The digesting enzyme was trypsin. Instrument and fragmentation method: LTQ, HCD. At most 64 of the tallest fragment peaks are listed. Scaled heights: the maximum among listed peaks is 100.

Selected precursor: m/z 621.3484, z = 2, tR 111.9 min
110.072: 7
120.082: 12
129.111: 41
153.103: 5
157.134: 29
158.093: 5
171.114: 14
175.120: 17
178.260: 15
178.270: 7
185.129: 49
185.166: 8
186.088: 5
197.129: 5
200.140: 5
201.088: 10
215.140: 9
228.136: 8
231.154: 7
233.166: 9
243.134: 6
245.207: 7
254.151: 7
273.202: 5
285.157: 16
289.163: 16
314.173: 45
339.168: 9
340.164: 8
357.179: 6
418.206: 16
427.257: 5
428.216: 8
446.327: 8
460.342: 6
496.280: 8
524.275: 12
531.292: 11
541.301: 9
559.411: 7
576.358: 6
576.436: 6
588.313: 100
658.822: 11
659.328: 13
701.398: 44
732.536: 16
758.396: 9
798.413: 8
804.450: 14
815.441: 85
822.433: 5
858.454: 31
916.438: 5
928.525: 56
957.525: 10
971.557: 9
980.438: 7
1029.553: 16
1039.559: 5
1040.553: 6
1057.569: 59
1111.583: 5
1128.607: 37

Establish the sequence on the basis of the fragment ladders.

Precursor neutral mass is 1240.682 Da (m/z 621.3484, charge state 2+).

y series, C-terminal end first, starting from the mass of water plus a proton (19.018):
y1 175.120: +156.102 = R
y2 289.163: +114.043 = N
y3 418.206: +129.043 = E
y4 531.292: +113.086 = L/I
y5 588.313: +57.021 = G
y6 701.398: +113.085 = L/I
y7 815.441: +114.043 = N
y8 928.525: +113.084 = L/I
y9 1057.569: +129.044 = E
y10 1128.607: +71.038 = A
The whole peptide (MH+) lies 113.08 above the last y ion, matching L/I

The b series is read from the N-terminus and starts from a proton (1.007):
b2 185.129: +184.122 = a mass that would fit A + L/I
b3 314.173: +129.044 = E
b4 427.257: +113.084 = L/I
b5 541.301: +114.044 = N

The spectrum is assigned to IAELNLGLENR, calculated mass 1240.678 Da. The masses do not tell L from I, so that choice is not read from the ladders.

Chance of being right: 99%
Fragment matches:
m/z 157.134: a_2
m/z 158.093: y_1-NH3
m/z 171.114: internal LG
m/z 175.120: y_1
m/z 185.129: b_2
m/z 200.140: internal LN-CO
m/z 201.088: internal AE
m/z 215.140: internal EL-CO
m/z 228.136: internal LN
m/z 243.134: internal EL
m/z 285.157: internal NLG
m/z 289.163: y_2
m/z 314.173: b_3
m/z 339.168: internal ELN-H2O
m/z 357.179: internal ELN
m/z 418.206: y_3
m/z 427.257: b_4
m/z 428.216: internal AELN
m/z 524.275: b_5-NH3
m/z 531.292: y_4
m/z 541.301: b_5
m/z 588.313: y_5
m/z 701.398: y_6
m/z 798.413: y_7-NH3
m/z 815.441: y_7
m/z 928.525: y_8
m/z 1039.559: y_9-H2O
m/z 1040.553: y_9-H2O isotope
m/z 1057.569: y_9
m/z 1111.583: y_10-NH3
m/z 1128.607: y_10